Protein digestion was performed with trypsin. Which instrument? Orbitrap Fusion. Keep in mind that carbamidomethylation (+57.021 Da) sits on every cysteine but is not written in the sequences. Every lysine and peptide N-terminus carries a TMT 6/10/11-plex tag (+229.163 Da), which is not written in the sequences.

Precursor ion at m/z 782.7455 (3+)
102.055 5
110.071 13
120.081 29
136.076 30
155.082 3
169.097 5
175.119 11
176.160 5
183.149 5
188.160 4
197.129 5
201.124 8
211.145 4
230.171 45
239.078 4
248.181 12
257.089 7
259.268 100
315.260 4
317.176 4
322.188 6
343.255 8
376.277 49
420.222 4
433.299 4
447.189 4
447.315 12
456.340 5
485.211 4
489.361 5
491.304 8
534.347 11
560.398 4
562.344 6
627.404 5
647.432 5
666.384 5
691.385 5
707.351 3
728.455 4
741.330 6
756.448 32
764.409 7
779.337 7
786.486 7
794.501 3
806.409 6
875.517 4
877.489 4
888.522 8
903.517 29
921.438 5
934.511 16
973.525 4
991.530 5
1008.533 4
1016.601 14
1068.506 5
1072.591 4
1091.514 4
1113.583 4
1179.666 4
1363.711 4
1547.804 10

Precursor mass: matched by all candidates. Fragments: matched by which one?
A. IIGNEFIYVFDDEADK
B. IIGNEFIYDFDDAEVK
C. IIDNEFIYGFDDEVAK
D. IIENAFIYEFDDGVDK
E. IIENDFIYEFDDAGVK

A, IIGNEFIYVFDDEADK. Matched b and y ions: 14 for A, 8 for B, 4 for C, 4 for D and 3 for E.

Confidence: 99%
Interpreted peaks: imm E at 102.055; imm F at 120.081; imm Y at 136.076; whole tag at 230.171; a1 at 315.260; b1 at 343.255; y1 at 376.277; b2 at 456.340; y2 at 491.304; y3 at 562.344; b4 at 627.404; y4 at 691.385; a5 at 728.455; b5 at 756.448; y5 at 806.409; a6 at 875.517; b6 at 903.517; y6 at 921.438; b7 at 1016.601; y7 at 1068.506; b8 at 1179.666